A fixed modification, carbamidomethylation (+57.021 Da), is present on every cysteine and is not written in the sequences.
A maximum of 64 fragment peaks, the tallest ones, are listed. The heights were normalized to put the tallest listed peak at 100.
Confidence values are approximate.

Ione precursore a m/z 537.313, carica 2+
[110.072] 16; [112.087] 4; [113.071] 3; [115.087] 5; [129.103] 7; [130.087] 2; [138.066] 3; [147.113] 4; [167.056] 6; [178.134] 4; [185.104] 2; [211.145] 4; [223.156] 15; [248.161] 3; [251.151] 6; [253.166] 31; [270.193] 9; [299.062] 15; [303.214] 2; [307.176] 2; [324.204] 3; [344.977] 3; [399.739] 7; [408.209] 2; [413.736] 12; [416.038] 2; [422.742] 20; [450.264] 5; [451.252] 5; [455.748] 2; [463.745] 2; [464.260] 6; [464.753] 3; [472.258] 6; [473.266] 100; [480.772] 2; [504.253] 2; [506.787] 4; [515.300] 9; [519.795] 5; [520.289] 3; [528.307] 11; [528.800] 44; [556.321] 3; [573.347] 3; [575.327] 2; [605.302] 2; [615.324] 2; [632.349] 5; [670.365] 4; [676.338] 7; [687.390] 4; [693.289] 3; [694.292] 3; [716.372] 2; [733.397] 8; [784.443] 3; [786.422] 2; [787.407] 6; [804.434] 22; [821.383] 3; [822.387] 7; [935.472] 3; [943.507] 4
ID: LRATGGNRTK (confidence 99%)
Mods: none
Formula: C43H80N18O14
Calculated monoisotopic mass: 1072.6101 Da
Share of listed intensity explained: 41%
Bond coverage: 9 of 9
Species: Mus musculus
Neutral mass: 1072.611 Da
Stretches of unproven order: none
Matched peaks: 112.087 [imm R-NH3], 129.103 [y1-H2O], 130.087 [y1-NH3], 147.113 [y1], 248.161 [y2], 253.166 [b2-NH3], 270.193 [b2], 324.204 [b3-NH3], 413.736 [b8^2+], 455.748 [b9-NH3^2+], 464.260 [b9^2+], 472.258 [y9-NH3^2+], 480.772 [y9^2+], 528.307 [precursor-H2O^2+], 528.800 [precursor-NH3^2+], 556.321 [b6], 575.327 [y5], 615.324 [y6-NH3], 632.349 [y6], 670.365 [b7], 716.372 [y7-NH3], 733.397 [y7], 786.422 [y8-H2O], 787.407 [y8-NH3], 804.434 [y8], 943.507 [y9-NH3]

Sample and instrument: Derived from Mus musculus. enzyme=trypsin. For these spectra the fragmentation method was HCD.